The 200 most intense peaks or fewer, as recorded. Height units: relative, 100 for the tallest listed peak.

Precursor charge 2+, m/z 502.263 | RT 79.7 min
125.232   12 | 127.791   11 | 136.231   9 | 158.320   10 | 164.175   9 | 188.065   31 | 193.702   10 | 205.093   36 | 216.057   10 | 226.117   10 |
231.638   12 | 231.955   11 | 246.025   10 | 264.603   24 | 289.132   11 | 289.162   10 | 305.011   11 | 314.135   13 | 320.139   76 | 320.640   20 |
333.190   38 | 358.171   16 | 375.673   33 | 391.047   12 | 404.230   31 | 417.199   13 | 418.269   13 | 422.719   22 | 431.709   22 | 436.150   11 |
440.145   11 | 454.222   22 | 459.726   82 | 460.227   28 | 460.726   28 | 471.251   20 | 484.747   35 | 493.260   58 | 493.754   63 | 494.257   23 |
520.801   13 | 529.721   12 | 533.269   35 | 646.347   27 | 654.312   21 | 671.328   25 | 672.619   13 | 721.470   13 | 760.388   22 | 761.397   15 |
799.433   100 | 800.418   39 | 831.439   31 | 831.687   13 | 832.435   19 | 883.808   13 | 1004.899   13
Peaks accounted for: 205.093 is y1+ | 226.117 is b3-H2O+ | 333.190 is y2+ | 358.171 is b4+ | 404.230 is y3+ | 454.222 is b5-NH3+ | 471.251 is b5+ | 493.260 is p-H2O++ | 493.754 is p-NH3++ | 494.257 is p-NH3++ 13C | 533.269 is y4+ | 646.347 is y5+ | 654.312 is b7-NH3+ | 671.328 is b7+ | 760.388 is y6+ | 761.397 is y6+ 13C | 799.433 is b8+ | 831.439 is y7+
Proposed peptide: ATANLEAKW (almost certain)
PTMs: none
Formula: C45H70N12O14
Backbone bonds with an ion: 7 of 8
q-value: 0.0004

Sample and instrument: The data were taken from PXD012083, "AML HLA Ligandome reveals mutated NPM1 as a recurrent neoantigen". Biological source: Homo sapiens. Sample details: material: peripheral blood mononuclear cells; clinical group: acute myeloid leukemia; extract: HLA-bound peptides (immunoprecipitation). Keep in mind that nobody digested this sample with a protease before measuring it. Precursor fragmentation: CID.